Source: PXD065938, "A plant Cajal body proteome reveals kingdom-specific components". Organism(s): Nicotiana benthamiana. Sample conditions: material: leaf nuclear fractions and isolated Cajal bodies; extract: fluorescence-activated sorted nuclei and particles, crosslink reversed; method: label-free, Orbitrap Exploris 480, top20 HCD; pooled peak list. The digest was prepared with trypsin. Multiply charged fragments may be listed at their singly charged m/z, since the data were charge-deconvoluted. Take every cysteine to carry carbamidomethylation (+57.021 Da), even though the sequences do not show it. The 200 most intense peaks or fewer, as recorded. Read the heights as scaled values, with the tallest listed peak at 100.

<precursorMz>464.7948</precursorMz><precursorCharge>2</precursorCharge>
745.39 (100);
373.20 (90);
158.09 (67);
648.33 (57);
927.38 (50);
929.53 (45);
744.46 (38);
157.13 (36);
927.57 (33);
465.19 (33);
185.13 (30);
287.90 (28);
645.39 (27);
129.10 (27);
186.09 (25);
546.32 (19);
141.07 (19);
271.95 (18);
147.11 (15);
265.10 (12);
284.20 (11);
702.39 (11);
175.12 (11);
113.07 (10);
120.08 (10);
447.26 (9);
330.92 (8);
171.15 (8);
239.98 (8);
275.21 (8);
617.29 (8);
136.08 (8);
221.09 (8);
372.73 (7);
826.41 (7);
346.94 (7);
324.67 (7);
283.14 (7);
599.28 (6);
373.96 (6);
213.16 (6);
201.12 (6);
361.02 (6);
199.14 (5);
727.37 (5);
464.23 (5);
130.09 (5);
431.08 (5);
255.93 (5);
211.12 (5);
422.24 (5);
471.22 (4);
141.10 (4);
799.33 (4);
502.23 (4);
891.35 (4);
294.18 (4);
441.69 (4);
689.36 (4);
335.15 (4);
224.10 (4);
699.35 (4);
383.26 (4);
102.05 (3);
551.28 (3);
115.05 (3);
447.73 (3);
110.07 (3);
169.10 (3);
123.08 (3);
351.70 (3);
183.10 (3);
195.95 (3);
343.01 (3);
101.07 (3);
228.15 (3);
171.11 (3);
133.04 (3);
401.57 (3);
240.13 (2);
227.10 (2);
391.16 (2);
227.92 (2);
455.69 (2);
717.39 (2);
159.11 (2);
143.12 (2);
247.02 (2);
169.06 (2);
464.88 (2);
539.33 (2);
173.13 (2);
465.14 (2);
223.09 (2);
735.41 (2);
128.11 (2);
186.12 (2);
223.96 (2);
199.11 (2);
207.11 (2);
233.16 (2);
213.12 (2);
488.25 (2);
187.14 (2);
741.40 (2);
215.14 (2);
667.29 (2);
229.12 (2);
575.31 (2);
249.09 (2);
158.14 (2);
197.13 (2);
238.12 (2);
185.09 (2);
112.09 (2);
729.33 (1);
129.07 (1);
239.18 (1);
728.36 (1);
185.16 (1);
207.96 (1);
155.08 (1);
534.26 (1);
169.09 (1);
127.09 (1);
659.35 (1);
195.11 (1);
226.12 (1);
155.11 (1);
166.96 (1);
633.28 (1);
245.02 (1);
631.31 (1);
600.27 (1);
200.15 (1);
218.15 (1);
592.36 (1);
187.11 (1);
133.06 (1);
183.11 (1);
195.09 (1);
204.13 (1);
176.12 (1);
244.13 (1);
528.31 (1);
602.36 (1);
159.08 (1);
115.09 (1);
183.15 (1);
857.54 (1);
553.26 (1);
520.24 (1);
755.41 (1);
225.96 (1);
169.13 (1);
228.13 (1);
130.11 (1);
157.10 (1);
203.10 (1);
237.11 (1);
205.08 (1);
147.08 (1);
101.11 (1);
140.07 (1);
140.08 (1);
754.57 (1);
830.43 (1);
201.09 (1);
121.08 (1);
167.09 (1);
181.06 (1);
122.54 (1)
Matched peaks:
147.11  y1 +K
275.21  y2 +K
447.26  y4 +GD
546.32  y5 +V
645.39  y6 +V
744.46  y7 +V
372.73  y7 2+
857.54  y8 +I
185.13  b2 +AI
284.20  b3 +V
383.26  b4 +V
129.10  y1-H2O
130.09  y1-NH3
528.31  y5-H2O
157.13  a2
101.11  imm. K
130.11  y1-H2O isotope
158.14  a2 isotope
Putative peptide: AIVVVGDKK
Confidence: almost certain, 99%
Theoretical neutral mass: 927.5753 Da
Precursor error: -0.3 ppm
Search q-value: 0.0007
Residues whose order the peaks leave open: G6-D7